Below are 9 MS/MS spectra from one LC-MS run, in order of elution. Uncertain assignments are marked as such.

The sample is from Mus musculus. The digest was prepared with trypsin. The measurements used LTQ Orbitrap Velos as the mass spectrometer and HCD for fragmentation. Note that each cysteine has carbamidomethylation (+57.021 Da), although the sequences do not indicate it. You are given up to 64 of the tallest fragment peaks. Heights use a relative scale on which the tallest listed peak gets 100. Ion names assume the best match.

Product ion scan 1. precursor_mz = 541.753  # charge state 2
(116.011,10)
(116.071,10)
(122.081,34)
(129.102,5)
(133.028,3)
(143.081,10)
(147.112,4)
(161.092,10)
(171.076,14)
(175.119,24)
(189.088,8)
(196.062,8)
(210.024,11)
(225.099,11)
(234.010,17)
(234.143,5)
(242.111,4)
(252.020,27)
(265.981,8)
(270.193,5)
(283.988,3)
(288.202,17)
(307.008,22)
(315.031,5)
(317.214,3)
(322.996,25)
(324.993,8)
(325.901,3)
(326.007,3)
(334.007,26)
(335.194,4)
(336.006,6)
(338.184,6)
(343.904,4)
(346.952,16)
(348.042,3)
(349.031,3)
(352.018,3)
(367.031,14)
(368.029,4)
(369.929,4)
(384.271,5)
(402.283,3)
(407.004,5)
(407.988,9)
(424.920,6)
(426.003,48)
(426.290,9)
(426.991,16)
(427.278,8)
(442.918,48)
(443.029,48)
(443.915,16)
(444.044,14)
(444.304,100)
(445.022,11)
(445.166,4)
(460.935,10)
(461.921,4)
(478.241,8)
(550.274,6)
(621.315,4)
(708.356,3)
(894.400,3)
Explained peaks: 129.102 (y1-H2O); 147.112 (y1); 161.092 (a2); 171.076 (b2-H2O); 189.088 (b2); 234.143 (y2); 242.111 (b3-H2O); 335.194 (y3); 550.274 (y6); 621.315 (y7); 708.356 (y8); 894.400 (y10)
Best candidate: STADSAAGSTSK
Certainty: 0.90
Other contenders: -
Explained intensity: 9%
Protein: Girdin (Ccdc88a, Q5SNZ0)
Measured neutral mass: 1081.491 Da

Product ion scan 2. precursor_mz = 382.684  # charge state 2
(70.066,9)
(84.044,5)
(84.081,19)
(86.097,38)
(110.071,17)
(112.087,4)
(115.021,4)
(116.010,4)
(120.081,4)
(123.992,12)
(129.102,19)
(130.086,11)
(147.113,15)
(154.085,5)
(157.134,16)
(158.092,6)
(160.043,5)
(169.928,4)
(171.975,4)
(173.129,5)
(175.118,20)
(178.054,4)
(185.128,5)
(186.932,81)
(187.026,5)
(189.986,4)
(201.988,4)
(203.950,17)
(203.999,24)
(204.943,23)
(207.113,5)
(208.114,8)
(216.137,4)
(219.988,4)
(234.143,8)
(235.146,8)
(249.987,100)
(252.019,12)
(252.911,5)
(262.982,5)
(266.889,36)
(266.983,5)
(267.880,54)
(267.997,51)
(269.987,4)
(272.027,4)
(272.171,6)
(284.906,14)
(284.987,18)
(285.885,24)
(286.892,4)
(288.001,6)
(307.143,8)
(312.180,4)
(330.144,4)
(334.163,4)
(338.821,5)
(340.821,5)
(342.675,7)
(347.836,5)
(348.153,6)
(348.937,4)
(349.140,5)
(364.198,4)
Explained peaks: none
Best candidate: no reliable match
Measured neutral mass: 763.353 Da

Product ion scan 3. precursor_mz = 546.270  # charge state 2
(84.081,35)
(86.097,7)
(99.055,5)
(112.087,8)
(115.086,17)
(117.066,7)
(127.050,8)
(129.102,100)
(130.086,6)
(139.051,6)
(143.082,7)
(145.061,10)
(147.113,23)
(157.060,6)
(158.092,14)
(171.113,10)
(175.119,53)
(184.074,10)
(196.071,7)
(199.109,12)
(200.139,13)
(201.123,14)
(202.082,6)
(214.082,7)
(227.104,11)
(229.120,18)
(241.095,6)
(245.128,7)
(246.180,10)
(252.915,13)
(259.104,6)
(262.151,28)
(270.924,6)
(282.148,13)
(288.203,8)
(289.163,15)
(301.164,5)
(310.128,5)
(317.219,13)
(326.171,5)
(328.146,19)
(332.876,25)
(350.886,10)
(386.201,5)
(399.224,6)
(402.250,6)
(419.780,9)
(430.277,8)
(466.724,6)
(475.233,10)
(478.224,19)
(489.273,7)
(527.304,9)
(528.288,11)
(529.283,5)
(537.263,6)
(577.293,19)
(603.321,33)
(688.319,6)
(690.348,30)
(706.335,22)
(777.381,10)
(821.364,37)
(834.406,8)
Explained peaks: 84.081 (K-NH3 immonium); 112.087 (R-NH3 immonium); 115.086 (a2); 143.082 (b2); 158.092 (y1-NH3); 175.119 (y1); 262.151 (y2); 386.201 (b4); 466.724 (y8-NH3(2+)); 475.233 (y8(2+)); 478.224 (y4); 537.263 (precursor-H2O(2+)); 577.293 (y5); 706.335 (y6); 821.364 (y7)
Best candidate: AAKDEVSESR
Certainty: 0.99
Other contenders: -
Explained intensity: 32%
Protein: Neurofilament light polypeptide (Nefl, P08551)
Measured neutral mass: 1090.525 Da

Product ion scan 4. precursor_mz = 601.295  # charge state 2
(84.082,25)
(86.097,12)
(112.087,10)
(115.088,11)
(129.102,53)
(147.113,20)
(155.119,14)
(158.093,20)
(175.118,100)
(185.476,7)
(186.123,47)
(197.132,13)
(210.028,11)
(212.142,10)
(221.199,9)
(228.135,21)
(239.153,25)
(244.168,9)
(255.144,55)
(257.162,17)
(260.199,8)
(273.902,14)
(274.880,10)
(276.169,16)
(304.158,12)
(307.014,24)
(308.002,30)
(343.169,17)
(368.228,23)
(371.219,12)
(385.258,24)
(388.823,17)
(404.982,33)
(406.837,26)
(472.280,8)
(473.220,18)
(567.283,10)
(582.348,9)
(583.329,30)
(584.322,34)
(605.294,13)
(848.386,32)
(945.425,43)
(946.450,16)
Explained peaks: 84.082 (K-NH3 immonium); 112.087 (R-NH3 immonium); 158.093 (y1-NH3); 175.118 (y1); 186.123 (b2); 239.153 (b3-H2O); 257.162 (b3); 304.158 (y2); 473.220 (y9(2+)); 605.294 (y5); 848.386 (y8); 945.425 (y9)
Best candidate: GKAPGGEATEER
Certainty: 0.99
Other contenders: -
Explained intensity: 37%
Measured neutral mass: 1200.575 Da

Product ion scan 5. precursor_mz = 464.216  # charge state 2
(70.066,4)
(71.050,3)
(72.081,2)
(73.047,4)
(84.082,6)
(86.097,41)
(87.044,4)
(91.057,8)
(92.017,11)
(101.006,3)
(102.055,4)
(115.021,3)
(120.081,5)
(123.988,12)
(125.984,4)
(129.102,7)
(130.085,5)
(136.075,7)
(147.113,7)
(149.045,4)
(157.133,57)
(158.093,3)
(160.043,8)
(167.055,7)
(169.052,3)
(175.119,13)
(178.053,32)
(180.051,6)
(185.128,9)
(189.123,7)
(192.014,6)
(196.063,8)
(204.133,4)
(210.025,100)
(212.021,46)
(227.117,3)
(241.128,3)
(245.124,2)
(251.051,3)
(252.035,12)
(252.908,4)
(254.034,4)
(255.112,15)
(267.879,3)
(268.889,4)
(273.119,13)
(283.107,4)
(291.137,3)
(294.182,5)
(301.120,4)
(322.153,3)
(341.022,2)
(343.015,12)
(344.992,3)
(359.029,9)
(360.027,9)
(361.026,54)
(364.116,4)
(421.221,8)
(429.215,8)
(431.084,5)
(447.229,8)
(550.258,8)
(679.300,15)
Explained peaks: 86.097 (L/I immonium); 102.055 (E immonium); 136.075 (Y immonium); 157.133 (a2); 158.093 (y1-NH3); 175.119 (y1); 185.128 (b2); 322.153 (y2); 421.221 (y3-CH4SO); 550.258 (y4-CH4SO); 679.300 (y5-CH4SO)
Best candidate: AIEEYM[Oxidation]R
Certainty: 0.85
Other contenders: -
Explained intensity: 24%
Protein: Ras/Rap GTPase-activating protein SynGAP (Syngap1, F6SEU4)
Measured neutral mass: 926.417 Da

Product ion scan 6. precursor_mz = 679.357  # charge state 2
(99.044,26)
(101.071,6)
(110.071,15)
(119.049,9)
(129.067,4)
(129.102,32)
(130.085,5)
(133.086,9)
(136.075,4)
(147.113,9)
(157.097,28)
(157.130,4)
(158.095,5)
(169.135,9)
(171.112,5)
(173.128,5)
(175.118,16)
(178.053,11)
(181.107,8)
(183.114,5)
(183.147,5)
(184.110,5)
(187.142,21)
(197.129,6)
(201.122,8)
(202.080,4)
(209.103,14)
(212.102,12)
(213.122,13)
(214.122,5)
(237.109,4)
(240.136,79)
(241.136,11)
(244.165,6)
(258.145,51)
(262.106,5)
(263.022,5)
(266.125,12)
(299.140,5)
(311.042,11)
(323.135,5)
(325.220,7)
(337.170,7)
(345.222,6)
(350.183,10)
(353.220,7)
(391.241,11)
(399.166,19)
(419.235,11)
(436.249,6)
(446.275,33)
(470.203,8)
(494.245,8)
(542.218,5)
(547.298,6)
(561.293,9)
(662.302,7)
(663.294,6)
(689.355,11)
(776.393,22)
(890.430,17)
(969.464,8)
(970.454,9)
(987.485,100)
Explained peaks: 101.071 (int. GA-CO); 129.067 (int. GA); 129.102 (a2); 157.097 (b2); 158.095 (y1-NH3); 171.112 (int. LG); 173.128 (int. VT-CO); 175.118 (y1); 183.114 (int. VT-H2O); 201.122 (int. VT); 202.080 (int. NS); 212.102 (int. PN); 240.136 (b3-H2O); 258.145 (b3); 345.222 (y3); 353.220 (b4-H2O); 446.275 (y4); 494.245 (y10(2+)); 542.218 (int. PNSGAD); 561.293 (y5); 689.355 (y7); 776.393 (y8); 890.430 (y9); 969.464 (y10-H2O); 970.454 (y10-NH3); 987.485 (y10)
Best candidate: GVTIPNSGADTLGR
Certainty: 0.99
Other contenders: -
Explained intensity: 59%
Protein: HECT-type E3 ubiquitin transferase (Herc1, E9PZP8)
Measured neutral mass: 1356.699 Da

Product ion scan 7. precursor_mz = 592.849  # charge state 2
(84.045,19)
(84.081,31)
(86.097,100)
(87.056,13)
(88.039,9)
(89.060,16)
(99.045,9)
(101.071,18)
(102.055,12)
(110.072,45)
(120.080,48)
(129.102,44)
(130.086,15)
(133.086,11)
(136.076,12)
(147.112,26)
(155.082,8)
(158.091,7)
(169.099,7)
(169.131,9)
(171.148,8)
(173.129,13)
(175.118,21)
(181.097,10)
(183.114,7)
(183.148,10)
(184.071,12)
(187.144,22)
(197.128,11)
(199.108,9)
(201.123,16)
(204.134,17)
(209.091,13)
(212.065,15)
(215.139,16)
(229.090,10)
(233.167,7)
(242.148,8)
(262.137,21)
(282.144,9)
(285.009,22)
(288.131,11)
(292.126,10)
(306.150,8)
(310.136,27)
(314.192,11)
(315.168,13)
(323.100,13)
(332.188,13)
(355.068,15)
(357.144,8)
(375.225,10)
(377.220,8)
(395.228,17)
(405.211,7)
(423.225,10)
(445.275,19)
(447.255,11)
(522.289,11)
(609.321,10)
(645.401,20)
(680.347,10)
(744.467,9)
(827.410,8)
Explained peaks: 84.045 (E-H2O immonium); 84.081 (K-NH3 immonium); 86.097 (L/I immonium); 101.071 (Q immonium); 102.055 (a1); 129.102 (y1-H2O); 130.086 (y1-NH3); 147.112 (y1); 199.108 (a2); 204.134 (y2); 209.091 (b2-H2O); 310.136 (b3-H2O); 314.192 (y6-H2O(2+)); 315.168 (y3-NH3); 332.188 (y3); 423.225 (b4-H2O); 445.275 (y4); 522.289 (b5-H2O); 645.401 (y6); 744.467 (y7)
Best candidate: EPTLVTVLQGK
Certainty: 0.99
Other contenders: -
Explained intensity: 43%
Protein: HECT-type E3 ubiquitin transferase (Herc1, E9PZP8)
Measured neutral mass: 1183.683 Da

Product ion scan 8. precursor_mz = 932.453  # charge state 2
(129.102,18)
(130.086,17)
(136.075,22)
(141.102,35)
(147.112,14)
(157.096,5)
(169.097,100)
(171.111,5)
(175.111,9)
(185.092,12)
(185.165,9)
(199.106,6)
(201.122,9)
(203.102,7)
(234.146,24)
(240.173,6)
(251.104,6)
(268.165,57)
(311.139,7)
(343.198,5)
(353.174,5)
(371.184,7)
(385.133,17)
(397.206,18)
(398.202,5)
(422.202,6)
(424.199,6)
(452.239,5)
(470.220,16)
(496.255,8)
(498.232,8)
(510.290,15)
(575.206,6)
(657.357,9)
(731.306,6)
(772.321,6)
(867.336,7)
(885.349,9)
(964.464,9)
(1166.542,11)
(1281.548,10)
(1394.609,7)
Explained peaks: none
Best candidate: unidentified
Measured neutral mass: 1862.891 Da

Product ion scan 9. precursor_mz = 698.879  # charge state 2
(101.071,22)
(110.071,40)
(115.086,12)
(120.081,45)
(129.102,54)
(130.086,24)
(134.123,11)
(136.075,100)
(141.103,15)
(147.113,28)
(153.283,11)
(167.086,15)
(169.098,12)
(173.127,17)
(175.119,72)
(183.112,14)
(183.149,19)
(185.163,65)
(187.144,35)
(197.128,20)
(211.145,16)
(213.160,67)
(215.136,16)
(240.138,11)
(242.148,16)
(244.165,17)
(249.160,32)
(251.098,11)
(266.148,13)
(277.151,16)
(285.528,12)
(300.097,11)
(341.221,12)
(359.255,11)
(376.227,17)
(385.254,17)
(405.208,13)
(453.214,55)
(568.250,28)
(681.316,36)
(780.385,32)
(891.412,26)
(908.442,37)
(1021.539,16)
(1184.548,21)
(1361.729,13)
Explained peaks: 101.071 (Q immonium); 136.075 (Y immonium); 175.119 (y1); 185.163 (a2); 213.160 (b2); 341.221 (int. LQV); 376.227 (b3); 453.214 (y3); 681.316 (y5); 780.385 (y6); 891.412 (y7-NH3); 908.442 (y7); 1021.539 (y8)
Best candidate: VLYLQVLDYDR
Certainty: 0.99
Other contenders: -
Explained intensity: 46%
Protein: Synaptotagmin-7 (Syt7, Q9R0N7)
Measured neutral mass: 1395.743 Da